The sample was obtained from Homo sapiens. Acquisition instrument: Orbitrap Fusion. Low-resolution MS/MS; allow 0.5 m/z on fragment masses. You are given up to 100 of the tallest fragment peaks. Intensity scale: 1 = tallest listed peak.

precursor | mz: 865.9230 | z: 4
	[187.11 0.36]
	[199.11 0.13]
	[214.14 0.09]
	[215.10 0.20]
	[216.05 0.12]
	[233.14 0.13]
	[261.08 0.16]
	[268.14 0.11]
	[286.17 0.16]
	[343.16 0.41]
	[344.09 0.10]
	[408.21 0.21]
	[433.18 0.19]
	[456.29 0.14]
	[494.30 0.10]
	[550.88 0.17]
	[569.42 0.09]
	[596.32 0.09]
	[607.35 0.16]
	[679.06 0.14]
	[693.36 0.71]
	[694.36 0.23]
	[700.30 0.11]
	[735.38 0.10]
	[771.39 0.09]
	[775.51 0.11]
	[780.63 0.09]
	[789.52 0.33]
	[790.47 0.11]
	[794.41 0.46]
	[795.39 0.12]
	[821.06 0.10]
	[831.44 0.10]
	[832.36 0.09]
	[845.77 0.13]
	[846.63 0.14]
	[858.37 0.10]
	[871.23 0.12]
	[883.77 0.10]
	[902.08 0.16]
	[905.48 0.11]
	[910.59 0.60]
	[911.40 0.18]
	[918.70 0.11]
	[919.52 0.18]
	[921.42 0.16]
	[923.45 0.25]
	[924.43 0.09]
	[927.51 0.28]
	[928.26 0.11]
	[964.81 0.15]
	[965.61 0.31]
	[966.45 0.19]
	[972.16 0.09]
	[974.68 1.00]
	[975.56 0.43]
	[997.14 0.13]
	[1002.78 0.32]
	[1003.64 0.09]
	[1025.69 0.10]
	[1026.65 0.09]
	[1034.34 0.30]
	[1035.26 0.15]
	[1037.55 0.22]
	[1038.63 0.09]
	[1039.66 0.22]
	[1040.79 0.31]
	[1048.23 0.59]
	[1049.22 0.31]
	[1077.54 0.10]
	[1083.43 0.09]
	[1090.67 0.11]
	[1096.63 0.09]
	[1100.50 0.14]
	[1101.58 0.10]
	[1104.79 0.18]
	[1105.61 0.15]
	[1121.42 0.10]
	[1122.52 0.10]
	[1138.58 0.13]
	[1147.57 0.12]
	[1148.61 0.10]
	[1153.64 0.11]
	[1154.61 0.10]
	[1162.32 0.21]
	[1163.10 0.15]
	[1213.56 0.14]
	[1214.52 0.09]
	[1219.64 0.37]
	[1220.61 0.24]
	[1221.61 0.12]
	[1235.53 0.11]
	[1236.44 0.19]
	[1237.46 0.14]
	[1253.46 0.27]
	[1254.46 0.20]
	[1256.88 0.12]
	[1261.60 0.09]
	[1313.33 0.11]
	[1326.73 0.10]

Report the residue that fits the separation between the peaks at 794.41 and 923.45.
The gap amounts to 129.04; the matching residue is glutamate (E) at residue mass 129.04.

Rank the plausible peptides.
K[+8.0142]ASFEEASNQLINHIEQFLDTNETPYFMK[+8.0142] [firm]

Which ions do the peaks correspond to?
974.68 = b17^2+ | 693.36 = y5 | 910.59 = b16^2+ | 1048.23 = b18^2+ | 794.41 = y6 | 789.52 = b14^2+ | 965.61 = b17-18^2+ | 1253.46 = y10 | 923.45 = y7 | 694.36 = y5 iso1 | 1037.55 = y8 | 1162.32 = b20^2+ | 1254.46 = y10 iso1 | 433.18 = y3 | 1104.79 = b19^2+ | 550.88 = b10^2+ | 286.17 = y2 | 607.35 = b11^2+ or b16^3+ | 1213.56 = b11 | 1100.50 = b10 | 1138.58 = y9 | 795.39 = y6 iso1 | 1235.53 = y10-18 | 268.14 = y2-18 | 905.48 = y7-18 | 700.30 = b6 | 1326.73 = b12 | 858.37 = b8 | 1101.58 = b10 iso1 | 924.43 = y7 iso1 | 1038.63 = y8 iso1 | 771.39 = b7 | 596.32 = y4 | 1214.52 = b11 iso1